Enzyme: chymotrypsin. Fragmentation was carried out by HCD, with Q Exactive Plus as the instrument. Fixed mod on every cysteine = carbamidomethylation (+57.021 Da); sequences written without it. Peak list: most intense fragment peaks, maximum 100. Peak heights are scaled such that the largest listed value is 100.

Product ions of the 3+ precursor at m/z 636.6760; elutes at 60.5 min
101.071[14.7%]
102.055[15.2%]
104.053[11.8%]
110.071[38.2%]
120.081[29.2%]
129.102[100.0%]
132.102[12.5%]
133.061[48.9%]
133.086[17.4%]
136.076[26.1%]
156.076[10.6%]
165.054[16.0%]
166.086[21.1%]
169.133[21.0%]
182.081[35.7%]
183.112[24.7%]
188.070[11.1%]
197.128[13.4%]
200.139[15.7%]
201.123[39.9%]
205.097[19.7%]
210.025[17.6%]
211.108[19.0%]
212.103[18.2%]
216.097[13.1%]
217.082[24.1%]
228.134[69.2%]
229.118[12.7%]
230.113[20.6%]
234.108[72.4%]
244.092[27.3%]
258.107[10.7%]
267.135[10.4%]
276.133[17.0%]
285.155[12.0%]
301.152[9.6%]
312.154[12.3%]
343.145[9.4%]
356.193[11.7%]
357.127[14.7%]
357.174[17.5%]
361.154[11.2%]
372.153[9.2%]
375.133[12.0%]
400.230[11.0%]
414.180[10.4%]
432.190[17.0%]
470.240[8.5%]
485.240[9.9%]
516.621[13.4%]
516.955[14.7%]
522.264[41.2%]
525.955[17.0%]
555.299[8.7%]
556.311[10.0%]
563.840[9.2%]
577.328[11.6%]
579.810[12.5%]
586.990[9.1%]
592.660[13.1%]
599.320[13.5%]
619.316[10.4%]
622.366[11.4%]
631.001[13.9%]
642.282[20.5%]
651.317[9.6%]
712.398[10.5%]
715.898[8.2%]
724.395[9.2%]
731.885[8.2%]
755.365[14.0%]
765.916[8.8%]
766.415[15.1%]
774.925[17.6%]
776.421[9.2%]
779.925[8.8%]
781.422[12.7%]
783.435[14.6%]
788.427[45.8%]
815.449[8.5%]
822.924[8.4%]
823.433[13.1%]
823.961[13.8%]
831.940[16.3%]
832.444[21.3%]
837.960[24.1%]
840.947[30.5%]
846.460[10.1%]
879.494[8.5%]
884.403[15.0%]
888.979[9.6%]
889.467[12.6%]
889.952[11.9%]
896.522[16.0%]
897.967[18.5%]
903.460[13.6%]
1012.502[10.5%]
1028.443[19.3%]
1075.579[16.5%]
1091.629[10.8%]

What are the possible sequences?
#1 LNEQVKAIKELGDHVTN: secure

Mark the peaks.
133.061 y1; 234.108 y2; 642.282 y6; 755.365 y7; 884.403 y8; 1012.502 y9; 776.421 y14(2+); 840.947 y15(2+); 897.967 y16(2+); 228.134 b2; 357.174 b3; 712.398 b6; 783.435 b7; 896.522 b8; 577.328 b10(2+); 788.427 b14(2+); 837.960 b15(2+); 216.097 y2-H2O; 217.082 y2-NH3; 831.940 y15-H2O(2+); 211.108 b2-NH3; 766.415 b7-NH3; 879.494 b8-NH3; 200.139 a2; 631.001 p-NH3(3+); 372.153 NEQ internal; 101.071 imm. Q; 102.055 imm. E; 110.071 imm. H; 832.444 y15-H2O(2+) M+1

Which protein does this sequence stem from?
Ferritin heavy chain (FTH1, P02794), residues 139 to 155.

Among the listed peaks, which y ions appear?
y1, y2, y6, y7, y8, y9, y14, y15 and y16.

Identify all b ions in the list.
b2, b3, b6, b7, b8, b10, b14 and b15.